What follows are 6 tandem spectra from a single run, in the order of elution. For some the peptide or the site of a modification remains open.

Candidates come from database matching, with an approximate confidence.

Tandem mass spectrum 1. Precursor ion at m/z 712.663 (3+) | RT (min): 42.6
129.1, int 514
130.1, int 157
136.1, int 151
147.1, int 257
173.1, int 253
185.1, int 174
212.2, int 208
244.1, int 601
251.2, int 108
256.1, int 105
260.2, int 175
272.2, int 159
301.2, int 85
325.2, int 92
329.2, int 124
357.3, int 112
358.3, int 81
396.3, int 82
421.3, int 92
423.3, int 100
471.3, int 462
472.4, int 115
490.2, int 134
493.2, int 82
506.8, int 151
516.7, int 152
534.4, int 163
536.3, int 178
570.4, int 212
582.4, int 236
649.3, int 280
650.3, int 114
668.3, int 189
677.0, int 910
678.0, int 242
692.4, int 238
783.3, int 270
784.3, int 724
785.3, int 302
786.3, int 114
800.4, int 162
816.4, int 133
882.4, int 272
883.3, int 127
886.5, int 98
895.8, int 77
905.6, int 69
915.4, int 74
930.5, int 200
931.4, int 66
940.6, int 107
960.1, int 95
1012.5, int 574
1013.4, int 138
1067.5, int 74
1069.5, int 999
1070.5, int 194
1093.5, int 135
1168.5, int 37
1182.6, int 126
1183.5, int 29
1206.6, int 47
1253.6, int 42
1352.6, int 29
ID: KYEDIC[+31.9898]PSTHNMDVPNIK
Assignment confidence: about even, 40%
Annotation:
129.1, int 514 = y(1)-H2O
130.1, int 157 = ?
136.1, int 151 = imm(Y)
147.1, int 257 = y(1)
173.1, int 253 = ?
185.1, int 174 = ?
212.2, int 208 = ?
244.1, int 601 = ?
251.2, int 108 = ?
256.1, int 105 = ?
260.2, int 175 = y(2)
272.2, int 159 = ?
301.2, int 85 = ?
325.2, int 92 = b(5)++
329.2, int 124 = ?
357.3, int 112 = y(3)-NH3
358.3, int 81 = ?
396.3, int 82 = ?
421.3, int 92 = b(3)
423.3, int 100 = ?
471.3, int 462 = y(4)
472.4, int 115 = y(4) 13C
490.2, int 134 = ?
493.2, int 82 = ?
506.8, int 151 = ?
516.7, int 152 = ?
534.4, int 163 = y(9)++ or y(14)+++
536.3, int 178 = b(4)
570.4, int 212 = y(5)
582.4, int 236 = ?
649.3, int 280 = b(5)
650.3, int 114 = b(5) 13C
668.3, int 189 = ?
677.0, int 910 = y(12)++
678.0, int 242 = ?
692.4, int 238 = ?
783.3, int 270 = ?
784.3, int 724 = b(6)
785.3, int 302 = b(6) 13C
786.3, int 114 = ?
800.4, int 162 = ?
816.4, int 133 = y(7)
882.4, int 272 = ?
883.3, int 127 = ?
886.5, int 98 = ?
895.8, int 77 = ?
905.6, int 69 = ?
915.4, int 74 = ?
930.5, int 200 = y(8)
931.4, int 66 = y(8) 13C
940.6, int 107 = ?
960.1, int 95 = ?
1012.5, int 574 = ?
1013.4, int 138 = ?
1067.5, int 74 = y(9)
1069.5, int 999 = b(9)
1070.5, int 194 = b(9) 13C
1093.5, int 135 = ?
1168.5, int 37 = y(10)
1182.6, int 126 = ?
1183.5, int 29 = ?
1206.6, int 47 = b(10)
1253.6, int 42 = ?
1352.6, int 29 = y(12)

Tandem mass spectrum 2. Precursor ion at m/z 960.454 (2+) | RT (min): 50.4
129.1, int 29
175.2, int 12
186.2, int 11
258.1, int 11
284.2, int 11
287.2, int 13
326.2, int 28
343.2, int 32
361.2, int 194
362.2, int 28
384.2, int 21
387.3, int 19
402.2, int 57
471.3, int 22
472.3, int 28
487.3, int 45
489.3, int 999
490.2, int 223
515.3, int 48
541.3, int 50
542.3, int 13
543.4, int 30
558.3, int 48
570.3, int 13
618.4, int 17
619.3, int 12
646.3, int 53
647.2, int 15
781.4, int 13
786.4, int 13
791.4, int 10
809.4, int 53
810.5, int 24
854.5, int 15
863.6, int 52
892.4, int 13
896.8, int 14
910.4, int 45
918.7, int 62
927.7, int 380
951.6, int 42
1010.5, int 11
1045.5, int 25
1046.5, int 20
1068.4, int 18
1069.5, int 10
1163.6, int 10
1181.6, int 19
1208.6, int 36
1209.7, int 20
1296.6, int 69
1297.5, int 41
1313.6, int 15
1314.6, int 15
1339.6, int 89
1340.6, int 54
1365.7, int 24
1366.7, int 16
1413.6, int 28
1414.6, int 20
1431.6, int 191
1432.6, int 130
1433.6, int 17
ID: KGTDIMYTGTLDC[+31.9898]WRK
Assignment confidence: less likely, 35%
Annotation:
129.1, int 29 = y(1)-H2O
175.2, int 12 = ?
186.2, int 11 = ?
258.1, int 11 = ?
284.2, int 11 = ?
287.2, int 13 = ?
326.2, int 28 = ?
343.2, int 32 = ?
361.2, int 194 = ?
362.2, int 28 = ?
384.2, int 21 = b(4)-H2O
387.3, int 19 = ?
402.2, int 57 = b(4)
471.3, int 22 = y(3)-H2O
472.3, int 28 = y(3)-NH3
487.3, int 45 = a(5)
489.3, int 999 = y(3)
490.2, int 223 = y(3) 13C
515.3, int 48 = b(5)
541.3, int 50 = ?
542.3, int 13 = ?
543.4, int 30 = ?
558.3, int 48 = ?
570.3, int 13 = ?
618.4, int 17 = ?
619.3, int 12 = ?
646.3, int 53 = b(6)
647.2, int 15 = b(6) 13C
781.4, int 13 = ?
786.4, int 13 = ?
791.4, int 10 = ?
809.4, int 53 = b(7)
810.5, int 24 = b(7) 13C
854.5, int 15 = ?
863.6, int 52 = ?
892.4, int 13 = b(8)-H2O
896.8, int 14 = ?
910.4, int 45 = b(8)
918.7, int 62 = ?
927.7, int 380 = ?
951.6, int 42 = precursor-H2O++
1010.5, int 11 = ?
1045.5, int 25 = ?
1046.5, int 20 = ?
1068.4, int 18 = ?
1069.5, int 10 = ?
1163.6, int 10 = b(11)-H2O
1181.6, int 19 = b(11)
1208.6, int 36 = ?
1209.7, int 20 = ?
1296.6, int 69 = b(12)
1297.5, int 41 = b(12) 13C
1313.6, int 15 = ?
1314.6, int 15 = ?
1339.6, int 89 = ?
1340.6, int 54 = ?
1365.7, int 24 = ?
1366.7, int 16 = ?
1413.6, int 28 = b(13)-H2O
1414.6, int 20 = ?
1431.6, int 191 = b(13)
1432.6, int 130 = b(13) 13C
1433.6, int 17 = ?

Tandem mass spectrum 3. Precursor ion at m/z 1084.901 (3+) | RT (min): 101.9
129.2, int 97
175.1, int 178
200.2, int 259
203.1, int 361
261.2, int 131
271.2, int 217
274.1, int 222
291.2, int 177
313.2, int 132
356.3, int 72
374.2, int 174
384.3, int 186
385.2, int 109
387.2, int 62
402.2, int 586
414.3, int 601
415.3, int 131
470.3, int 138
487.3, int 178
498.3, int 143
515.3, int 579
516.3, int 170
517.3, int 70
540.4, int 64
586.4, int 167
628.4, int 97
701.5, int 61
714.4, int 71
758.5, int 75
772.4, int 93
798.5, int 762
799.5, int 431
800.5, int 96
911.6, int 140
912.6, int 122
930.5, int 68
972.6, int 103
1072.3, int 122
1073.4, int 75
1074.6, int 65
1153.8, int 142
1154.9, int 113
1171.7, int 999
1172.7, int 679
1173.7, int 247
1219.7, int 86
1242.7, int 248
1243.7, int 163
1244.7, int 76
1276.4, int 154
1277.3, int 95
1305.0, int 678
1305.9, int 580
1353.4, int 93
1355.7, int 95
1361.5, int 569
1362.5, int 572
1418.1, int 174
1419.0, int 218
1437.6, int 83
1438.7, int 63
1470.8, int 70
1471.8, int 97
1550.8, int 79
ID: MAAQIIGNM(+15.99)YSLTDQKDLAPYLPSVTPGLK as its M+1 isotope
Assignment confidence: almost certain, 99%
Annotation:
129.2, int 97 = y(1)-H2O
175.1, int 178 = a(2)
200.2, int 259 = ?
203.1, int 361 = b(2)
261.2, int 131 = ?
271.2, int 217 = ?
274.1, int 222 = b(3)
291.2, int 177 = ?
313.2, int 132 = ?
356.3, int 72 = ?
374.2, int 174 = a(4)
384.3, int 186 = b(4)-H2O
385.2, int 109 = ?
387.2, int 62 = ?
402.2, int 586 = b(4)
414.3, int 601 = y(4)
415.3, int 131 = y(4) 13C
470.3, int 138 = ?
487.3, int 178 = a(5)
498.3, int 143 = b(5)-NH3 or y(5)-NH3
515.3, int 579 = y(5) or b(5)
516.3, int 170 = ?
517.3, int 70 = ?
540.4, int 64 = ?
586.4, int 167 = y(11)++
628.4, int 97 = b(6)
701.5, int 61 = y(7)
714.4, int 71 = ?
758.5, int 75 = ?
772.4, int 93 = ?
798.5, int 762 = y(8)
799.5, int 431 = ?
800.5, int 96 = ?
911.6, int 140 = y(9)
912.6, int 122 = ?
930.5, int 68 = ?
972.6, int 103 = ?
1072.3, int 122 = y(20)++
1073.4, int 75 = ?
1074.6, int 65 = ?
1153.8, int 142 = y(21)++
1154.9, int 113 = ?
1171.7, int 999 = y(11)
1172.7, int 679 = y(11) 13C
1173.7, int 247 = ?
1219.7, int 86 = ?
1242.7, int 248 = y(12)
1243.7, int 163 = y(12) 13C
1244.7, int 76 = ?
1276.4, int 154 = b(23)++
1277.3, int 95 = ?
1305.0, int 678 = ?
1305.9, int 580 = ?
1353.4, int 93 = ?
1355.7, int 95 = y(13)
1361.5, int 569 = ?
1362.5, int 572 = ?
1418.1, int 174 = ?
1419.0, int 218 = ?
1437.6, int 83 = ?
1438.7, int 63 = ?
1470.8, int 70 = y(14)
1471.8, int 97 = ?
1550.8, int 79 = ?

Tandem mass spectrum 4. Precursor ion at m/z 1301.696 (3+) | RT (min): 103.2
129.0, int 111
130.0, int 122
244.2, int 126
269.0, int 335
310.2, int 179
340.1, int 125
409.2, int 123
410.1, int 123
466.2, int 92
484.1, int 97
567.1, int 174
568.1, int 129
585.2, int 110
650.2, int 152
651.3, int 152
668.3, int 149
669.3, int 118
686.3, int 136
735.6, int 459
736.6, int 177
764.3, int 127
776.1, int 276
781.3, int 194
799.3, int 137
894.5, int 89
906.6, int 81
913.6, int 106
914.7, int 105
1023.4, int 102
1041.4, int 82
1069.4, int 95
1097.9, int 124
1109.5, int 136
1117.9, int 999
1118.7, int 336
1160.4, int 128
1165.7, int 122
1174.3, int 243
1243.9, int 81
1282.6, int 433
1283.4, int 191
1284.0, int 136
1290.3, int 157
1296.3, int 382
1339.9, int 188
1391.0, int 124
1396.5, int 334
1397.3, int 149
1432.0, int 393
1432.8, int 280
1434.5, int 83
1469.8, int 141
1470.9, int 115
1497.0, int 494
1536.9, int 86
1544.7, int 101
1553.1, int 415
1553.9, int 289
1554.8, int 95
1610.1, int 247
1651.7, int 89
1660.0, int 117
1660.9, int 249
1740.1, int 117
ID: D[-18.0106]GNASGTTLLEALDCILPPTRPTDKPLRLPLQDVYK
Assignment confidence: less likely, 35%
Annotation:
129.0, int 111 = y(1)-H2O
130.0, int 122 = y(1)-NH3
244.2, int 126 = ?
269.0, int 335 = b(3)
310.2, int 179 = y(2)
340.1, int 125 = b(4)
409.2, int 123 = y(3) or b(5)-H2O
410.1, int 123 = b(5)-NH3
466.2, int 92 = b(6)-H2O
484.1, int 97 = b(6)
567.1, int 174 = b(7)-H2O
568.1, int 129 = ?
585.2, int 110 = b(7)
650.2, int 152 = ?
651.3, int 152 = ?
668.3, int 149 = b(8)-H2O
669.3, int 118 = ?
686.3, int 136 = b(8)
735.6, int 459 = y(12)++
736.6, int 177 = ?
764.3, int 127 = ?
776.1, int 276 = ?
781.3, int 194 = b(9)-H2O
799.3, int 137 = b(9)
894.5, int 89 = b(10)-H2O
906.6, int 81 = ?
913.6, int 106 = ?
914.7, int 105 = ?
1023.4, int 102 = b(11)-H2O
1041.4, int 82 = b(11)
1069.4, int 95 = y(18)++
1097.9, int 124 = ?
1109.5, int 136 = b(22)++
1117.9, int 999 = y(19)++
1118.7, int 336 = ?
1160.4, int 128 = b(23)++
1165.7, int 122 = ?
1174.3, int 243 = y(20)++
1243.9, int 81 = ?
1282.6, int 433 = y(22)++
1283.4, int 191 = ?
1284.0, int 136 = ?
1290.3, int 157 = ?
1296.3, int 382 = ?
1339.9, int 188 = y(23)++
1391.0, int 124 = ?
1396.5, int 334 = y(24)++
1397.3, int 149 = ?
1432.0, int 393 = y(25)++
1432.8, int 280 = ?
1434.5, int 83 = ?
1469.8, int 141 = y(12)
1470.9, int 115 = y(12) 13C
1497.0, int 494 = ?
1536.9, int 86 = ?
1544.7, int 101 = ?
1553.1, int 415 = y(27)++
1553.9, int 289 = ?
1554.8, int 95 = ?
1610.1, int 247 = ?
1651.7, int 89 = ?
1660.0, int 117 = y(29)++
1660.9, int 249 = ?
1740.1, int 117 = ?

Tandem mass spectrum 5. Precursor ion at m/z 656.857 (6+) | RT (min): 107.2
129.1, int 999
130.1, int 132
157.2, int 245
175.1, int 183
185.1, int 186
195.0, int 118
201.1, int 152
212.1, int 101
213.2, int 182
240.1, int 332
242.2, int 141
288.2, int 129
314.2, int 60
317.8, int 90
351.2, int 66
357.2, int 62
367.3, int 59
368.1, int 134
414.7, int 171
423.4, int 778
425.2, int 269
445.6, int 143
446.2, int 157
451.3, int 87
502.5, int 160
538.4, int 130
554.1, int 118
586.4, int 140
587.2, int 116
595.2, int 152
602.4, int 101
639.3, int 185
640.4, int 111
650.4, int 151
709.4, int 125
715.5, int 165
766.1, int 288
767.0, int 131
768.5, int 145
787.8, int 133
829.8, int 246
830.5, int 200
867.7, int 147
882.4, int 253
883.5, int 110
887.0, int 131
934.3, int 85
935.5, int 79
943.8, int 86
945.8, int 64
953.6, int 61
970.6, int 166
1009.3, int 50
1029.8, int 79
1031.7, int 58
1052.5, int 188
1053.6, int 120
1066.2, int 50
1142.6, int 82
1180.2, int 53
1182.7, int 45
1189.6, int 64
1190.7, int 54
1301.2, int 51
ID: QQQEGLSHLISIIKDDLEDIKLVEHGLNETIHIR as its M+2 isotope
Assignment confidence: highly likely, 90%
Annotation:
129.1, int 999 = b(2)++
130.1, int 132 = ?
157.2, int 245 = y(1)-H2O
175.1, int 183 = y(1)
185.1, int 186 = ?
195.0, int 118 = ?
201.1, int 152 = ?
212.1, int 101 = ?
213.2, int 182 = y(3)++
240.1, int 332 = b(2)-NH3
242.2, int 141 = ?
288.2, int 129 = y(2)
314.2, int 60 = ?
317.8, int 90 = ?
351.2, int 66 = ?
357.2, int 62 = a(3)
367.3, int 59 = ?
368.1, int 134 = b(3)-NH3
414.7, int 171 = ?
423.4, int 778 = ?
425.2, int 269 = y(3)
445.6, int 143 = ?
446.2, int 157 = ?
451.3, int 87 = ?
502.5, int 160 = ?
538.4, int 130 = y(4)
554.1, int 118 = ?
586.4, int 140 = ?
587.2, int 116 = ?
595.2, int 152 = ?
602.4, int 101 = ?
639.3, int 185 = y(5)
640.4, int 111 = ?
650.4, int 151 = ?
709.4, int 125 = y(12)++
715.5, int 165 = ?
766.1, int 288 = y(13)++
767.0, int 131 = ?
768.5, int 145 = y(6)
787.8, int 133 = ?
829.8, int 246 = y(21)+++ or y(14)++
830.5, int 200 = ?
867.7, int 147 = y(22)+++
882.4, int 253 = y(7)
883.5, int 110 = y(7) 13C
887.0, int 131 = ?
934.3, int 85 = y(24)+++
935.5, int 79 = ?
943.8, int 86 = ?
945.8, int 64 = ?
953.6, int 61 = ?
970.6, int 166 = ?
1009.3, int 50 = ?
1029.8, int 79 = ?
1031.7, int 58 = ?
1052.5, int 188 = y(9)
1053.6, int 120 = y(9) 13C
1066.2, int 50 = ?
1142.6, int 82 = ?
1180.2, int 53 = y(20)++
1182.7, int 45 = ?
1189.6, int 64 = y(10)
1190.7, int 54 = y(10) 13C
1301.2, int 51 = ?

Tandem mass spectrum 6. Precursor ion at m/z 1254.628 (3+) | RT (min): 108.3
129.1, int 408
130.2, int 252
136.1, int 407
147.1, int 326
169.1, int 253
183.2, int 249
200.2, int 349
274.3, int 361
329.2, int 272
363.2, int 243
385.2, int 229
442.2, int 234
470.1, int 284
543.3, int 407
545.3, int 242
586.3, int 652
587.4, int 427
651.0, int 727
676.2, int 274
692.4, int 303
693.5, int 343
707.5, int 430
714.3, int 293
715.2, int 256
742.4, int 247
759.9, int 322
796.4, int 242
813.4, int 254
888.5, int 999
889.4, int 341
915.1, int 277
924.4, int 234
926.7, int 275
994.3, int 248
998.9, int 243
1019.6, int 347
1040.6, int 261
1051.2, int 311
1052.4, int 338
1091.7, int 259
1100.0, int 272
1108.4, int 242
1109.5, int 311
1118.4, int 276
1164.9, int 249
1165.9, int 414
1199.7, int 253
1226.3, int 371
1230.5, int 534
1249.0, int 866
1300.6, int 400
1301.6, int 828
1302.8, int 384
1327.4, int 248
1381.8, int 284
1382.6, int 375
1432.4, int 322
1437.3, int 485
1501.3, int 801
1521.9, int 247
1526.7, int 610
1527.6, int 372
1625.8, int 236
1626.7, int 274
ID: MLQEDELRDAVLLVFANKQDMPNAMPVSELTDK as its M+1 isotope
Assignment confidence: highly likely, 90%
Annotation:
129.1, int 408 = y(1)-H2O
130.2, int 252 = ?
136.1, int 407 = ?
147.1, int 326 = y(1)
169.1, int 253 = ?
183.2, int 249 = ?
200.2, int 349 = ?
274.3, int 361 = ?
329.2, int 272 = ?
363.2, int 243 = y(3)
385.2, int 229 = ?
442.2, int 234 = ?
470.1, int 284 = ?
543.3, int 407 = ?
545.3, int 242 = ?
586.3, int 652 = ?
587.4, int 427 = ?
651.0, int 727 = b(11)++
676.2, int 274 = ?
692.4, int 303 = y(6)
693.5, int 343 = ?
707.5, int 430 = b(12)++
714.3, int 293 = ?
715.2, int 256 = ?
742.4, int 247 = ?
759.9, int 322 = ?
796.4, int 242 = ?
813.4, int 254 = b(14)++
888.5, int 999 = y(8)
889.4, int 341 = y(8) 13C
915.1, int 277 = b(24)+++
924.4, int 234 = ?
926.7, int 275 = ?
994.3, int 248 = ?
998.9, int 243 = ?
1019.6, int 347 = y(9)
1040.6, int 261 = ?
1051.2, int 311 = ?
1052.4, int 338 = ?
1091.7, int 259 = ?
1100.0, int 272 = ?
1108.4, int 242 = ?
1109.5, int 311 = ?
1118.4, int 276 = y(20)++
1164.9, int 249 = b(20)++
1165.9, int 414 = ?
1199.7, int 253 = ?
1226.3, int 371 = ?
1230.5, int 534 = b(21)++
1249.0, int 866 = ?
1300.6, int 400 = b(11)
1301.6, int 828 = y(12)
1302.8, int 384 = y(12) 13C
1327.4, int 248 = b(23)-H2O++
1381.8, int 284 = ?
1382.6, int 375 = ?
1432.4, int 322 = ?
1437.3, int 485 = b(25)++
1501.3, int 801 = ?
1521.9, int 247 = ?
1526.7, int 610 = b(13)
1527.6, int 372 = b(13) 13C
1625.8, int 236 = b(14)
1626.7, int 274 = b(14) 13C

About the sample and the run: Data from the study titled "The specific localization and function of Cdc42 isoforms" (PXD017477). The sample derives from Homo sapiens. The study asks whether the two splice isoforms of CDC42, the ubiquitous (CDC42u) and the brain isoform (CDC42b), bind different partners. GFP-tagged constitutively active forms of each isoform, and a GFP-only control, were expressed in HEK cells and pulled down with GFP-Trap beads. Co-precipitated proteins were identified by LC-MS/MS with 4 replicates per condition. GFP-Trap pull-down from transfected HEK cell lysates, on-bead trypsin/LysC digestion, C18 StageTip desalting; nanoLC C18 50 cm, 100 min gradient, Orbitrap Fusion with HCD and ion-trap MS/MS; Sequest HT/Proteome Discoverer search results (.msf). Recorded for this sample: strain: HEK; material: cell lysate; extract: GFP-Trap immunoprecipitation, on-bead trypsin/LysC digest; time: 2 days after transfection. Peptides were generated by digestion with trypsin. Instrument used: Orbitrap Fusion. Fragmentation used: HCD. Fragment masses are of low resolution, good to about 0.5 m/z.